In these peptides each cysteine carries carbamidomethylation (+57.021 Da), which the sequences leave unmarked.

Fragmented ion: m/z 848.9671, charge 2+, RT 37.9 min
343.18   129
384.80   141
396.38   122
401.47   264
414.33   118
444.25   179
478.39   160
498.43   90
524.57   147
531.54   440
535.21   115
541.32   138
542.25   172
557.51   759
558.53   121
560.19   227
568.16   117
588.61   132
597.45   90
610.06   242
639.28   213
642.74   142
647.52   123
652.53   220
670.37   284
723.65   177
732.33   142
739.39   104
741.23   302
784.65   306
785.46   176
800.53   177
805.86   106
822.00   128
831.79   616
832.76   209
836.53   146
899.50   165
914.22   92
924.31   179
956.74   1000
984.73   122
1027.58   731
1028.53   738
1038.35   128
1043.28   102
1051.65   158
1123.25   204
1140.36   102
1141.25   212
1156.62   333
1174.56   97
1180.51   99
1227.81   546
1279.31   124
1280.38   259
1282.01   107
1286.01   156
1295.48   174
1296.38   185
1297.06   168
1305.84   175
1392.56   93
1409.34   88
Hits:
1) LLDQAEAGDNIGVLLR (very strong)
Chemical formula: C73H125N21O25; Precursor error: +2.4 ppm; Taxon: Anaerotignum neopropionicum; Neutral mass: 1695.920 Da; Residues the ladder does not order: L1-Q4, N10-I11, G12-V13, L14-R16
Fragment ions:
* 956.74 = y9
* 557.51 = y5
* 1027.58 = y10 or b10
* 1227.81 = y12
* 1156.62 = y11
* 784.65 = y7
* 741.23 = b7
* 670.37 = b6
* 401.47 = y3
* 652.53 = y6-H2O or b6-H2O
* 785.46 = y7 13C
* 899.50 = y8
* 541.32 = b5
* 558.53 = y5 13C
* 1180.51 = b12-NH3

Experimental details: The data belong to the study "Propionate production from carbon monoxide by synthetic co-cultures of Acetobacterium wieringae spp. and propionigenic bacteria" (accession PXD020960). Species in the dataset: Acetobacterium wieringae and Anaerotignum neopropionicum DSM 3847. The sample: strain: Acetobacterium wieringae strain JM + Anaerotignum neopropionicum DSM 3847; material: cell pellet; treatment: carbon monoxide with 20 mM acetate; medium: basal medium with 1 mM formate, 0.1 g/L yeast extract, 20 mM acetate, CO/N2/CO2 (50:30:20) headspace; time: day 4; extract: SDS lysate, in-gel trypsin digest; fraction: gel slice 1. The peptides result from digestion with trypsin. The instrument in this experiment was LTQ Orbitrap; ions were fragmented by CID. Fragment tolerance: 0.5 m/z.